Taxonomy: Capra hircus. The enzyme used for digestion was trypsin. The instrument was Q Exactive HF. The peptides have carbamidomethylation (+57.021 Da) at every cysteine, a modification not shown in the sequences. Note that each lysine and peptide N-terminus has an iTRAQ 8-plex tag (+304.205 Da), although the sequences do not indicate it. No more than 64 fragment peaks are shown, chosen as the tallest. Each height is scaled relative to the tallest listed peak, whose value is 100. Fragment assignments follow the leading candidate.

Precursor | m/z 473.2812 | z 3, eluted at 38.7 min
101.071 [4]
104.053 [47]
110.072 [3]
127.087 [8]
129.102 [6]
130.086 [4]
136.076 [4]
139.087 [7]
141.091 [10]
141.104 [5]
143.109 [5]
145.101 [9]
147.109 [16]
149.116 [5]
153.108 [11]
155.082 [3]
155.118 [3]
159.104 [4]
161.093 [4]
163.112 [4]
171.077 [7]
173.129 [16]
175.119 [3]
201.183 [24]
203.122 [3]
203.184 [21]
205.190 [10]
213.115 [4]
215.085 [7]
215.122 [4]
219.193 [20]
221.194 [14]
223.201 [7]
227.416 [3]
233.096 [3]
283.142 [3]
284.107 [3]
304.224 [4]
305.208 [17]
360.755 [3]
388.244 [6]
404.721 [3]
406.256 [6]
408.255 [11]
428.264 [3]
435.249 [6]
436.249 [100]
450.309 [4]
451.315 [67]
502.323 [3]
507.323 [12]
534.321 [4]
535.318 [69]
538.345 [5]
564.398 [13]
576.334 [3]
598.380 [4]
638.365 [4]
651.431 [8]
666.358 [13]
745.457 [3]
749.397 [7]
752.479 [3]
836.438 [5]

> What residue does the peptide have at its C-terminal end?
Lysine, written K.

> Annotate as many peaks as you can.
| m/z | ion |
|---|---|
| 104.053 | immonium M |
| 215.085 | internal-MT-H2O |
| 233.096 | internal-MT |
| 305.208 | cleaved tag |
| 408.255 | a1 |
| 436.249 | b1 |
| 451.315 | y1 |
| 507.323 | a2 |
| 535.318 | b2 |
| 564.398 | y2 |
| 638.365 | a3 |
| 651.431 | y3 |
| 666.358 | b3 |
| 749.397 | b4-H2O |
| 752.479 | y4 |

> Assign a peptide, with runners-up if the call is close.
MVMTSIK
Confidence: secure
Lower-ranked matches: none

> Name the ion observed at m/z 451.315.
The identity of the m/z 451.315 peak is y1: the last residue (K), charge 1+.

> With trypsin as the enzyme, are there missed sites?
Count: 0.

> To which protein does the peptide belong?
Isoleucine--tRNA ligase, cytoplasmic (A0A8C2PM83), residues 936 to 942 (shared; other genes: 10).